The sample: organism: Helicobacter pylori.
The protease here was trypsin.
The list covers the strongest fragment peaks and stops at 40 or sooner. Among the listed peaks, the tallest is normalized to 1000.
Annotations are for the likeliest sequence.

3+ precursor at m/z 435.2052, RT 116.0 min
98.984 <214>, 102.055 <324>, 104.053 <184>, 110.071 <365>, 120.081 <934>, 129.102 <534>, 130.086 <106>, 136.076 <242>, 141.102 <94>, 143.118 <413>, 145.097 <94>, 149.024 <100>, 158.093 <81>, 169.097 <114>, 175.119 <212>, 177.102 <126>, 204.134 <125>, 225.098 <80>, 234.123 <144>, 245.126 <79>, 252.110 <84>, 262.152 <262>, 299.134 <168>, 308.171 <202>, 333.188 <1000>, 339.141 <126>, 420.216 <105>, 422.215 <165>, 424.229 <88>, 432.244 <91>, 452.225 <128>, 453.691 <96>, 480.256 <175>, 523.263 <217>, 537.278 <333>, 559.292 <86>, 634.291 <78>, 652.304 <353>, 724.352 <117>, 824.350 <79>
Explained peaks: {"Imm-E": 102.055, "Imm-H": 110.071, "Imm-F": 120.081, "a1": 143.118, "y1-NH3": 158.093, "y1": 175.119, "y2-NH3": 245.126, "int(HN)": 252.110, "y2": 262.152, "b2": 308.171, "y3": 333.188, "b3": 422.215, "y4": 480.256, "b4": 523.263, "y5": 537.278, "b5-H2O": 634.291, "b5": 652.304, "b7": 824.350}
Assignment: [Carbamidomethyl]-IHNTEDGFASR (65%); alternatively IH[Carbamidomethyl]NTEDGFASR (10%); alternatively something unlisted (25%)